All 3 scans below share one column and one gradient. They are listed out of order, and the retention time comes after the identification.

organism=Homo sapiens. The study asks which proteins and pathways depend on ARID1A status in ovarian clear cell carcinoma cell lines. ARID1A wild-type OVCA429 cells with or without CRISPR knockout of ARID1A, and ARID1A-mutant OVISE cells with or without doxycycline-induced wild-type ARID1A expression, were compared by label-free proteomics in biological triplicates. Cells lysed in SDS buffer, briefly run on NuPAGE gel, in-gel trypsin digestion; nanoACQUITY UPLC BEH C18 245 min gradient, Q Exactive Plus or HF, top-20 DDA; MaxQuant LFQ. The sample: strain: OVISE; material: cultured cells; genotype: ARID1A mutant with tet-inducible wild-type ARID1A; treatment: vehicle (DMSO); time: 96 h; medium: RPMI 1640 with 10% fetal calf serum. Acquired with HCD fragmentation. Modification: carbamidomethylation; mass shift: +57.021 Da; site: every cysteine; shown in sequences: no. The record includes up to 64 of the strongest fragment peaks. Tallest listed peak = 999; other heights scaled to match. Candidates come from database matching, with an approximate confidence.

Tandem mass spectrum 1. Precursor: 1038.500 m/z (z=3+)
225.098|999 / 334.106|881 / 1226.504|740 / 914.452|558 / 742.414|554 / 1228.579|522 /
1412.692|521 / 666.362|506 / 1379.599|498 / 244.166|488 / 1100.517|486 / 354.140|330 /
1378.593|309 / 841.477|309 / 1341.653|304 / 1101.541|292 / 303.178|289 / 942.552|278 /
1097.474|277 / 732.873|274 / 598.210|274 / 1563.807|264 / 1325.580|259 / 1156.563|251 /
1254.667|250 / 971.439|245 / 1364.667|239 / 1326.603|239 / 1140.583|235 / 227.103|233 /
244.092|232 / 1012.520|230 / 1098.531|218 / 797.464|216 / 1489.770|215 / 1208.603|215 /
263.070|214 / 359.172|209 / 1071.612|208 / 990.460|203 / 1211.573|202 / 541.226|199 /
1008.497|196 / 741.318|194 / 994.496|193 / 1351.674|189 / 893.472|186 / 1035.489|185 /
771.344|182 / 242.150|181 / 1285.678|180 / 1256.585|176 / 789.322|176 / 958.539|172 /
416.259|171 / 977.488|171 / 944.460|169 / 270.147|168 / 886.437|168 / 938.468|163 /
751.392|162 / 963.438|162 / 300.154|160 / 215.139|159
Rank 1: SHEEDIDSAIEVFTQAIQWYQNHQPK
Chance of being right: 99%
Interpreted peaks:
ion	m/z
b2	225.098
y2	244.166
b3	354.140
b5	598.210
y6	751.392
y14-NH3++	886.437
y7	914.452
y15++	944.460
b10	1097.474
y8	1100.517
y9-NH3	1211.573
b11	1226.504
y9	1228.579
b12	1325.580
y10	1341.653
y11	1412.692
Elution time: 246.1 minutes

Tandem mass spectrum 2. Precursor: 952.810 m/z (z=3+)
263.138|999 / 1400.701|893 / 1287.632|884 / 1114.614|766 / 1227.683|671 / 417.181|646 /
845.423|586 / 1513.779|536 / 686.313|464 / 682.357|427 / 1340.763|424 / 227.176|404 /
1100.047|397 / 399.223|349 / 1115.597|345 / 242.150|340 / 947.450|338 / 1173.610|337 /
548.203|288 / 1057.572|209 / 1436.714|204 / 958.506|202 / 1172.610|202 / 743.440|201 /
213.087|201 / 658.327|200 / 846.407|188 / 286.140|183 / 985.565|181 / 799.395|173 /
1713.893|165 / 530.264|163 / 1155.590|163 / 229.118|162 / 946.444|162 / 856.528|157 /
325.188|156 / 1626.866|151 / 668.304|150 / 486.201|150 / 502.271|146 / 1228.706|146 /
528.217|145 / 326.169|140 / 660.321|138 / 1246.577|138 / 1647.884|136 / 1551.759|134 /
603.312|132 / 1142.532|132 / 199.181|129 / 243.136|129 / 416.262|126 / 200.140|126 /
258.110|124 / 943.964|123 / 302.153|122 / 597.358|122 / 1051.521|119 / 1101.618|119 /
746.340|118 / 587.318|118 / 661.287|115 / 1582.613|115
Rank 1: MGLDLQPDLCSLLIDDVIYHEAAVR
Chance of being right: 99%
Interpreted peaks:
ion	m/z
internal AAV	242.150
internal GLD	286.140
b3	302.153
internal PDL	326.169
internal GLDL	399.223
y4	416.262
b4	417.181
internal PDLC	486.201
b5	530.264
b6	658.327
y6	682.357
internal PDLCSL	686.313
y7	845.423
y8	958.506
y18++	1051.521
y9	1057.572
y19++	1100.047
y10-NH3	1155.590
y10	1172.610
y11	1287.632
y12	1400.701
y13	1513.779
y14	1626.866
y15	1713.893
Likely also present: QESGYLIEEIGDVLLAR [z=2] - y7 743.440, y9 985.565, y11 1227.683, y15 1647.884
Elution time: 245.3 minutes

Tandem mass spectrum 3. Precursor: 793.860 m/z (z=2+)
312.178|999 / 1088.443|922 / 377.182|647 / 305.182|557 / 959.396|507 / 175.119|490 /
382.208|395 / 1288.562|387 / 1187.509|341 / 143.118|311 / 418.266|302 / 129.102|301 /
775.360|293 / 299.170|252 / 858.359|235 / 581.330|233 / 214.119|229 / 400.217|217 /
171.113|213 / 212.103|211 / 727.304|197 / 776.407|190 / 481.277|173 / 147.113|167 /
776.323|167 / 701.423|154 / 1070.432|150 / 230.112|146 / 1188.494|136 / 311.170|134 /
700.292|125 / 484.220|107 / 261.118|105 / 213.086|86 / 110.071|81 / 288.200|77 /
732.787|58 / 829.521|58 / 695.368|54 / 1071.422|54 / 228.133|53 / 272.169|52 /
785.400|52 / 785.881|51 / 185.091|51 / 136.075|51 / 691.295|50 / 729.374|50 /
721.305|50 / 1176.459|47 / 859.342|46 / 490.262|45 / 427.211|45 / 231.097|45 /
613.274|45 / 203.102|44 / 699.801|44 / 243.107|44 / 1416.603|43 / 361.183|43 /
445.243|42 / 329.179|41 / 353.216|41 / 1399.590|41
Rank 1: AVQTVETMNEGDHR
Chance of being right: 99%
Interpreted peaks:
ion	m/z
H immonium	110.071
a2	143.118
b2	171.113
y1	175.119
internal ET-CO	203.102
internal QT-H2O	212.103
internal ET-H2O	213.086
internal VQ	228.133
internal QT	230.112
internal ET	231.097
b3	299.170
internal VQT-H2O	311.170
y2	312.178
internal VQT	329.179
b4-H2O	382.208
b4	400.217
y3	427.211
b5-H2O	481.277
y4	484.220
y5	613.274
y12-H2O++	699.801
y12-NH3++	700.292
y6	727.304
b7	729.374
y7	858.359
y8	959.396
y9-H2O	1070.432
y9-NH3	1071.422
y9	1088.443
y10	1187.509
y11	1288.562
y12-NH3	1399.590
y12	1416.603
Elution time: 42.9 minutes